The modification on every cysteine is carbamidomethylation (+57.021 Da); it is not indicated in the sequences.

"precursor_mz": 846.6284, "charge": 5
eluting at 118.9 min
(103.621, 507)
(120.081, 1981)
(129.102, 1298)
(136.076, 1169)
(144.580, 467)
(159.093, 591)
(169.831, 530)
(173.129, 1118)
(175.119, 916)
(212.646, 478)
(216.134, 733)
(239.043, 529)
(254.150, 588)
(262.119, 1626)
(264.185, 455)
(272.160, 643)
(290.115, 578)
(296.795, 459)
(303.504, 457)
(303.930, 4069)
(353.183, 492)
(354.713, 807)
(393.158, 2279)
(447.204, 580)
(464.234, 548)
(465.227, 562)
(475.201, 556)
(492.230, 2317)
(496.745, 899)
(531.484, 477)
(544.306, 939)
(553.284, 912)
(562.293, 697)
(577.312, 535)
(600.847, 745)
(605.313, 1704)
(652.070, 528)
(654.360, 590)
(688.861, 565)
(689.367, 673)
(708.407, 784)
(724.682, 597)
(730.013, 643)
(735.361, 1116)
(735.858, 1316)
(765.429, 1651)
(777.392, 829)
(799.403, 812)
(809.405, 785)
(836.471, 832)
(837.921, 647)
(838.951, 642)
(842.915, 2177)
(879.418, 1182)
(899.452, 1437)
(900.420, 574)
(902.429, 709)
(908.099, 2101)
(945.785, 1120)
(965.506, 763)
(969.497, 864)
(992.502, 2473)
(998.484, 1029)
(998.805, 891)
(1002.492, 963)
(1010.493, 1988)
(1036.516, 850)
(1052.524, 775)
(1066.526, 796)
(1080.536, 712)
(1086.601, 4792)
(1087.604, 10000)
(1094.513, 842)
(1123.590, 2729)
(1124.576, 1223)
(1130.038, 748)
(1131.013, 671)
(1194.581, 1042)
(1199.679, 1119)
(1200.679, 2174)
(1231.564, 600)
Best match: KYSVW(diox)IGGSILASLSTFQQM(ox)WISKPEYDEAGPSIVHR (likely, 80%) / something unlisted (unlikely, 20%)
Annotation:
120.08	imm(F)
136.08	imm(Y)
159.09	imm(W)
175.12	y1
254.15	LAS-18 internal
272.16	LAS internal
354.71	y6^2
447.20	M(ox)WI internal
496.75	b9-18^2
553.28	b10-18^2
562.29	b10^2
654.36	b12^2
688.86	b13-18^2
689.37	b13-17^2
708.41	y6
735.36	y13^2
735.86	y13^2+i
765.43	y7
799.40	y14^2
809.41	b6
836.47	y8
842.92	y15^2
899.45	y16^2
908.10	y23^3
945.79	y24^3
965.51	y9
992.50	y17^2
998.48	y26^3
1010.49	b9
1080.54	y10
1123.59	b10
1130.04	y19^2

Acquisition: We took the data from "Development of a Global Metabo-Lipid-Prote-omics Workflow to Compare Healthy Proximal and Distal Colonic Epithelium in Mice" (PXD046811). The sample originates from Mus musculus. Conditions of this sample: genotype: wild type; health: healthy. Digest: trypsin. Data were collected with HCD fragmentation on Q Exactive HF-X.